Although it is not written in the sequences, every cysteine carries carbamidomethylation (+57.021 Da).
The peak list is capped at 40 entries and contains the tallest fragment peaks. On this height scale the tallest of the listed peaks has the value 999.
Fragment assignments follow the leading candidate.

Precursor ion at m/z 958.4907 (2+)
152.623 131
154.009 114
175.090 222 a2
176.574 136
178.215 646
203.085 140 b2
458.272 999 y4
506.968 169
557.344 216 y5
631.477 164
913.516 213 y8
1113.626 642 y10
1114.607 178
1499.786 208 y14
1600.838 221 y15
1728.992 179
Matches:
#1 MAITGDDVSLDQIVPVSR (90%)
Elemental formula: C81H138N22O29S; Explained intensity: 63%; Cleavages seen: 7 of 17; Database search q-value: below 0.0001; Protein: Type II inositol 1,4,5-trisphosphate 5-phosphatase (INPP5B, P32019); Taxon: Homo sapiens; Neutral mass: 1914.967 Da; Order not fixed by the main ion series: M1-A2, G5-V8, S9-L10, D11-I13, P15-R18

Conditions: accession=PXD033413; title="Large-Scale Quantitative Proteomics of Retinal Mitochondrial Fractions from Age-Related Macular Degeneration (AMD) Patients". The biological material was derived from Homo sapiens. Sample conditions: material: retinal pigment epithelium, organelle-enriched fraction; clinical group: no AMD (Minnesota Grading System stage 1). Proteins were proteolysed with trypsin. The measurements were made on Orbitrap Fusion Lumos.